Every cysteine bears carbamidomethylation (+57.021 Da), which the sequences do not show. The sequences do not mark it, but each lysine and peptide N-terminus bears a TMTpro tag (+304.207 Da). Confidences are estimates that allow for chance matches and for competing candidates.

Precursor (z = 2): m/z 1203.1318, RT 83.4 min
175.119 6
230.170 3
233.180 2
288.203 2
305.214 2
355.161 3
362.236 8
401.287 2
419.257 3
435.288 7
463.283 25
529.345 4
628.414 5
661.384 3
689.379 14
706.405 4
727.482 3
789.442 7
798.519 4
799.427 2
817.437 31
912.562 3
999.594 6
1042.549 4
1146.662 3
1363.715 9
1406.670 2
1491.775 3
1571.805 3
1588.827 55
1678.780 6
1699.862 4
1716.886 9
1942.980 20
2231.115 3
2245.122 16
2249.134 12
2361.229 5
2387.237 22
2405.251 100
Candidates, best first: {"GTPEQPQCGFSNAVVQILR": "99%"}
Mods: only the fixed ones
Error: -0.1 ppm
Intensity explained: 84%
Protein: Glutaredoxin-related protein 5, mitochondrial (Glrx5, D4ADD7)
Organism: Rattus norvegicus
Observed mass: 2404.249 Da
Explained peaks: {"y1": 175.119, "y2": 288.203, "intact tag": 305.214, "int(PEQ)": 355.161, "b1": 362.236, "y3": 401.287, "a2": 435.288, "b2": 463.283, "y4": 529.345, "y5": 628.414, "a4": 661.384, "b4": 689.379, "y6": 727.482, "a5": 789.442, "y7": 798.519, "b5-H2O": 799.427, "b5": 817.437, "y8": 912.562, "y9": 999.594, "b7": 1042.549, "y10": 1146.662, "y12": 1363.715, "b10": 1406.670, "y13": 1491.775, "y14-NH3": 1571.805, "y14": 1588.827, "b13": 1678.780, "y15-NH3": 1699.862, "y15": 1716.886, "y17": 1942.980, "precursor": 2405.251}

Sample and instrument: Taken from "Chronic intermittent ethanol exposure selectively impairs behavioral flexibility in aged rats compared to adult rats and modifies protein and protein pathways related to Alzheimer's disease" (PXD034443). Source species: Rattus norvegicus. Digestion protease: trypsin. The data come from Q Exactive HF.